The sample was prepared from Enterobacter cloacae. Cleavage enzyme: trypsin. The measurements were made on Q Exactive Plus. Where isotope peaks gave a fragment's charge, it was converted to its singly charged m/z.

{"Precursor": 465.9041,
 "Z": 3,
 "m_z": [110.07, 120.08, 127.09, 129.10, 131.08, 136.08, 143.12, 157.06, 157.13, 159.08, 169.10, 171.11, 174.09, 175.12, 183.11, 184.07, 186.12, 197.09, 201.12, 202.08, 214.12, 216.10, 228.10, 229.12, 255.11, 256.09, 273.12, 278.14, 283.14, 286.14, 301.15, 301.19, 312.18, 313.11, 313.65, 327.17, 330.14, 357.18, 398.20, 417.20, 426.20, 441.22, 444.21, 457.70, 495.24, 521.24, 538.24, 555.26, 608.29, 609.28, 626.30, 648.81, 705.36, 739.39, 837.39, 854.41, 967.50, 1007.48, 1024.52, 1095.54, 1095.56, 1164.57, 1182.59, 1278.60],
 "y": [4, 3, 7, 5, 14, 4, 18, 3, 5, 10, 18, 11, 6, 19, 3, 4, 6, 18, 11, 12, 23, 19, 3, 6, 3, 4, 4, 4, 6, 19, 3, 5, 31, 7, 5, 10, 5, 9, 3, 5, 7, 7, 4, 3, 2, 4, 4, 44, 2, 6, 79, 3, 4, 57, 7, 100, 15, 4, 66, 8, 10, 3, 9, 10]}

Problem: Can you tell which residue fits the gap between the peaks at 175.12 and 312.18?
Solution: The residue mass of histidine (H) is 137.06, which matches the gap of 137.06.

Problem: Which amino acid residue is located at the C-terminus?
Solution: Residue: arginine (R).

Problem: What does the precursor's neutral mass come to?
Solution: 1394.690 Da, calculated as (m/z − 1.00728) × 3.

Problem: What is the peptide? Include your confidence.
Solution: VNSAGLDLANEHR, probability 0.99

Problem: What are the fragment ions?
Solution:
  110.07 immonium H
  131.08 internal SA-CO
  143.12 internal GL-CO
  159.08 internal SA
  171.11 internal GL
  174.09 internal NS-CO
  175.12 y1
  184.07 internal NS-H2O
  186.12 a2
  197.09 b2-NH3
  201.12 internal LD-CO
  202.08 internal NS
  214.12 b2
  216.10 internal SAG
  229.12 internal LD
  255.11 internal NSA-H2O
  273.12 internal NSA
  278.14 y4^2
  283.14 b3-H2O
  286.14 internal GLD
  301.15 b3
  312.18 y2
  313.65 y5^2
  330.14 internal NSAG
  357.18 internal AGLD
  441.22 y3
  538.24 y4-NH3
  555.26 y4
  608.29 y5-H2O
  609.28 y5-NH3
  626.30 y5
  648.81 y12^2
  739.39 y6
  837.39 y7-NH3
  854.41 y7
  967.50 y8
  1007.48 y9-NH3
  1024.52 y9
  1095.56 y10
  1182.59 y11